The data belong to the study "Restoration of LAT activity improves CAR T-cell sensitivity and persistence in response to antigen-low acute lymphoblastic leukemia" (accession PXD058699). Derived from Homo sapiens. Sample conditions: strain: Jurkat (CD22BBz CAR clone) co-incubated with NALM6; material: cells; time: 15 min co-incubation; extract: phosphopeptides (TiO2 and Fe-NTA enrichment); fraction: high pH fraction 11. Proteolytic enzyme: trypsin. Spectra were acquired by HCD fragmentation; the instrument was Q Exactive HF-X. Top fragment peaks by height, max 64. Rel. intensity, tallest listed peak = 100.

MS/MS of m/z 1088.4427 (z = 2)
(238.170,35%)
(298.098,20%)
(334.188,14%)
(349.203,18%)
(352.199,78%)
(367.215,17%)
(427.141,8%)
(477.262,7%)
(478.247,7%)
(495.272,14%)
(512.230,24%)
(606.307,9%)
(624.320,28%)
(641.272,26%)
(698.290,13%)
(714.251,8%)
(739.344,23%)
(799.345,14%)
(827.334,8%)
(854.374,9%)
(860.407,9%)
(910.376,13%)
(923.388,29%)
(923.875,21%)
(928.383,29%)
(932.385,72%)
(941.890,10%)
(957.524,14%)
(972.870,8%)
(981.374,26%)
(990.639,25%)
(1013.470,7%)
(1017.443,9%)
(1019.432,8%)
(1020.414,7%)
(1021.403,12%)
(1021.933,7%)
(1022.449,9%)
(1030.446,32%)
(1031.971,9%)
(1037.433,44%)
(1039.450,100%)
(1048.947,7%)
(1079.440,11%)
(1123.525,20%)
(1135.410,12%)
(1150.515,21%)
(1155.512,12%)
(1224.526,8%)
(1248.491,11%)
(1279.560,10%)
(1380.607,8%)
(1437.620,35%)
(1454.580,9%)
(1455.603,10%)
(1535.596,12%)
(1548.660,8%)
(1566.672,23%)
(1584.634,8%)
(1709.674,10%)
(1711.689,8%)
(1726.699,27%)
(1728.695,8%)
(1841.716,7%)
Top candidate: TLHC(cam)EGTEINS(ph)DDEQESK(+4)
Confidence in the match: 0.99
Precursor mass error: +4.4 ppm
Backbone bonds with an ion: 15 of 17
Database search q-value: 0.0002
Protein: Condensin complex subunit 3 (NCAPG, Q9BPX3)
Protein positions: 664-681
Neutral mass: 2174.871 Da
Order not fixed by the main ion series: T1-L2, S17-K18
Explained peaks: y2+ +SK(+4) (238.170), y3+ +E (367.215), y4+ +Q (495.272), y5+ +E (624.320), y6+ +D (739.344), y7+ +D (854.374), y9+ +NS(ph) (1135.410), y10+ +I (1248.491), y13+ +GTE (1535.596), y16++ +HC(cam)E (981.374), b3+ +TLH (352.199), b4+ +C(cam) (512.230), b5+ +E (641.272), b6+ +G (698.290), b7+ +T (799.345), b8+ +E (928.383), b10+ +IN (1155.512), y3-H2O+ (349.203), y4-H2O+ (477.262), y4-NH3+ (478.247), y5-H2O+ (606.307), y8-H3PO4+ (923.388), y9-H3PO4+ (1037.433), y10-H3PO4+ (1150.515), y11-H3PO4+ (1279.560), y12-H3PO4+ (1380.607), y13-H3PO4+ (1437.620), y14-H3PO4+ (1566.672), y15-H3PO4+ (1726.699), y16-H3PO4++ (932.385), y16-NH3++ (972.870), b3-H2O+ (334.188), b8-H2O+ (910.376), b11-H3PO4+ (1224.526), b13-H3PO4+ (1454.580), b15-H3PO4+ (1711.689), prec-H3PO4++ (1039.450), prec-H2O++ (1079.440), internal HC(cam) (298.098), internal HC(cam)E (427.141)